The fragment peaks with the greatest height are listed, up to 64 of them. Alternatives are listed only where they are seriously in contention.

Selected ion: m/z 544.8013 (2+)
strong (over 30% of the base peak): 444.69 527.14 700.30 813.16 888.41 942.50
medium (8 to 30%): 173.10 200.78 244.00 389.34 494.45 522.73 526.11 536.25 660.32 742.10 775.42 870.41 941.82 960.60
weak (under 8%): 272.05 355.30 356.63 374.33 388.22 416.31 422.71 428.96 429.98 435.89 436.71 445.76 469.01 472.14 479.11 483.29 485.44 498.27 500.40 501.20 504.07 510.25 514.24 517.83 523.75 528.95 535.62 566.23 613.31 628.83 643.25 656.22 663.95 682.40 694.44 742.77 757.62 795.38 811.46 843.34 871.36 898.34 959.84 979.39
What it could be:
1) TVLDRDIEK: very high
Modifications: none
Formula: C46H81N13O17
Theoretical neutral mass: 1087.5873 Da
Mass error: +0.7 ppm
Bonds covered: 8 of 8
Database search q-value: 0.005
Peak labels:
m/z 173.10: a2
m/z 200.78: b2
m/z 389.34: y3
m/z 444.69: y7++
m/z 494.45: y8++
m/z 504.07: y4
m/z 643.25: y5-NH3
m/z 660.32: y5
m/z 682.40: b6-H2O
m/z 700.30: b6
m/z 775.42: y6
m/z 795.38: b7-H2O
m/z 813.16: b7
m/z 870.41: y7-H2O
m/z 888.41: y7
m/z 942.50: b8

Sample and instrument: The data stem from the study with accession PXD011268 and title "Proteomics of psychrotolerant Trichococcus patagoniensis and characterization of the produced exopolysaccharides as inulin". Source organism: Trichococcus patagoniensis. Recorded for this sample: strain: DSM 18806T; material: cells; treatment: growth at 30 °C; extract: French press lysate, in-gel tryptic digest; fraction: gel slice b. The enzyme used for digestion was trypsin. Spectra were acquired by CID fragmentation; the instrument was LTQ Orbitrap. Fragment tolerance: 0.5 m/z.